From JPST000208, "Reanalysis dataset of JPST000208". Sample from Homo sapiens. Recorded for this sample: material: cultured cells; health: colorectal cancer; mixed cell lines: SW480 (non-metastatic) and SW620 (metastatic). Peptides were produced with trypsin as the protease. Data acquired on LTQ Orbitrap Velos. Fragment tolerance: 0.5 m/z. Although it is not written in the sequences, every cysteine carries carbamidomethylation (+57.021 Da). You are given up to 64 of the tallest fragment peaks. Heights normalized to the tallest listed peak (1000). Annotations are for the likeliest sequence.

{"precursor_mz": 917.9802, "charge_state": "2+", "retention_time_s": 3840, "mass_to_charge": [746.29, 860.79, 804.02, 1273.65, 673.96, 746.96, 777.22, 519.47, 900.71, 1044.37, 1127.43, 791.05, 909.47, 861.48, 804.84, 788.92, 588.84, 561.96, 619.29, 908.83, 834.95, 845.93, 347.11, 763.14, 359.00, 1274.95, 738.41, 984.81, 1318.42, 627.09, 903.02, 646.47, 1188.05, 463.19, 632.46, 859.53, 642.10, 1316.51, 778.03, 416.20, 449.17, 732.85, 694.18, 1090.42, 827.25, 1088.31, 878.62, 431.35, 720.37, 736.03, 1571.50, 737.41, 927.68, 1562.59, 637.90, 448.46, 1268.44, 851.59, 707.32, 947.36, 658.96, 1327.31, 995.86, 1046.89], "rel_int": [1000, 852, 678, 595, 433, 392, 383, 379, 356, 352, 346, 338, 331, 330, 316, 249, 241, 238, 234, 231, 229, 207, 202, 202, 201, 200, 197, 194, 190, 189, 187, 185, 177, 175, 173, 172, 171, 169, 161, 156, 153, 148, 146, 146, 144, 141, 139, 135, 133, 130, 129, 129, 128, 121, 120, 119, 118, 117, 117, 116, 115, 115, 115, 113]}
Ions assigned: {"347.11": "y3+ +TVK", "632.46": "y6+ +LAT", "859.53": "y8+ +KV", "1044.37": "y10+ +AN", "1273.65": "y12+ +ND", "746.29": "y14++ +FA", "804.02": "y15++ +D", "860.79": "y16++ +L", "561.96": "b5+", "791.05": "b7+ +ND", "1316.51": "b12+", "1571.50": "b15-H2O+", "463.19": "a4+", "763.14": "a7+", "658.96": "b6-NH3+ or b12++", "908.83": "prec-H2O++"}
Peptide candidates:
- DLDFANDANKVLATTVK	99%
Formula: C80H131N21O28
Theoretical neutral mass: 1833.9472 Da
Precursor error: -0.8 ppm
Bonds covered: 9 of 16
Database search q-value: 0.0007
Protein: Inositol 1,4,5-trisphosphate-gated calcium channel ITPR2 (ITPR2, Q14571)
Position in protein: 441-457
Taxon: Homo sapiens
Residues whose order the peaks leave open: F4-A5, N6-D7, A8-N9, K10-V11, A13-T14, T15-K17